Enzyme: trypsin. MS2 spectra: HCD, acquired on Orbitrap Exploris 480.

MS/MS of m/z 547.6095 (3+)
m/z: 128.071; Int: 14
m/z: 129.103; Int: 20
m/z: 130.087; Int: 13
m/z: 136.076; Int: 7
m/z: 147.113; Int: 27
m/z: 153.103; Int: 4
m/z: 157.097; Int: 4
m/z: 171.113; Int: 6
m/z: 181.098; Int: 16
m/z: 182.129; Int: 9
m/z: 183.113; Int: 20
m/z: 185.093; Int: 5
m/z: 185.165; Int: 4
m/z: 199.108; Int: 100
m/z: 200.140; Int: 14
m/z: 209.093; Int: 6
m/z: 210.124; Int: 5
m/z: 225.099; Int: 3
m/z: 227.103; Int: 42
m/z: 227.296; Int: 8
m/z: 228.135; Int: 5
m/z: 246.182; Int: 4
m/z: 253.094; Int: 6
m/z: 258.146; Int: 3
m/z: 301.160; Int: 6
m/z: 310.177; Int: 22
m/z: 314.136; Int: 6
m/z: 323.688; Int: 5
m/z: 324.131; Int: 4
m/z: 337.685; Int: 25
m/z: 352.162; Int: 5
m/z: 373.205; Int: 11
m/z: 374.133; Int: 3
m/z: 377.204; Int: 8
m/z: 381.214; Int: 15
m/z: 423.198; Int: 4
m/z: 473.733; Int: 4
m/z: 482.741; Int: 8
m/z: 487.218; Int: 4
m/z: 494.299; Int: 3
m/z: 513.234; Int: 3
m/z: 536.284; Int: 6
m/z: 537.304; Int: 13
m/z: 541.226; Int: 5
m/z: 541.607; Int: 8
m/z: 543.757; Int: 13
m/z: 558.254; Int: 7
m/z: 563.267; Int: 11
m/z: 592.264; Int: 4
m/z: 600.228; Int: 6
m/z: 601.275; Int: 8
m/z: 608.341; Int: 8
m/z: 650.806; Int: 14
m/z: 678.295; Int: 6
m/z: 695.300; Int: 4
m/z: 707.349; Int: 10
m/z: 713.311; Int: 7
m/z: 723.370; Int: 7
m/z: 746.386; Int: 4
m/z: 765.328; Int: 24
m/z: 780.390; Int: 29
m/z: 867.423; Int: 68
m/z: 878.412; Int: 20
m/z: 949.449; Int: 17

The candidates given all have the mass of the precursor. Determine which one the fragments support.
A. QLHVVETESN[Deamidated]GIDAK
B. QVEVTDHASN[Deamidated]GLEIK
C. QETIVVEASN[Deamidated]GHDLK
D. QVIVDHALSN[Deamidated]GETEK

D fits best. Matched b and y ions: 1 for A, 4 for B, 1 for C and 12 for D.

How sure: 99%
Annotated peaks: 147.113 y1, 337.685 b6-H2O(2+), 765.328 y7, 878.412 y8, 129.103 y1-H2O, 949.449 y9, 650.806 y12(2+), 200.140 a2, 537.304 b5-H2O, 543.757 y10(2+), 130.087 y1-NH3, 373.205 b7-H2O(2+), 563.267 y5, 707.349 y13(2+), 377.204 y3, 601.275 y11(2+), 541.607 precursor-H2O(3+), 678.295 y6, 210.124 b2-H2O, 228.135 b2, 352.162 internal VDH, 746.386 b7-NH3, 423.198 internal VDHA, 324.131 internal DHA, 592.264 y11-H2O(2+), 258.146 y2-H2O